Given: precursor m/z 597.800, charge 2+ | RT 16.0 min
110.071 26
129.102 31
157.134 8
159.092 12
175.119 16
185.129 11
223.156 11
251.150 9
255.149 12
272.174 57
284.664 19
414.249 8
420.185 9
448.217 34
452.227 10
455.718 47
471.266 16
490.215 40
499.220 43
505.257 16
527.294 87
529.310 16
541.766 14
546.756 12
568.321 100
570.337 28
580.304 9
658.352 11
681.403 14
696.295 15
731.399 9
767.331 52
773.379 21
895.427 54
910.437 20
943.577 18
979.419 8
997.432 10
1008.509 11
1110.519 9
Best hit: WLKAEDNYR (confidence 0.99)
Chemical formula: C54H79N15O16; Calculated mass: 1193.5829 Da; Explained intensity: 28%; Species: Akkermansia muciniphila
Peak annotations:
* 175.119 = y1
* 452.227 = y3
* 696.295 = y5
* 767.331 = y6
* 895.427 = y7
* 448.217 = y7(2+)
* 1008.509 = y8
* 272.174 = a2
* 159.092 = imm(W)

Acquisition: Species of origin: Akkermansia muciniphila ATCC BAA-835. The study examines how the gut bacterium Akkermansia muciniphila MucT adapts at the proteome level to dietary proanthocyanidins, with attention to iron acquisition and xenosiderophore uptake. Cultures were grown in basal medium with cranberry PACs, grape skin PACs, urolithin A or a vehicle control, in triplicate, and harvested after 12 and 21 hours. Experimental condition: strain: MucT (ATCC BAA-835); material: cells; medium: basal medium; treatment: vehicle control; time: 12 h. Protease: trypsin. MS instrument: Orbitrap Exploris 480 | fragmentation: HCD.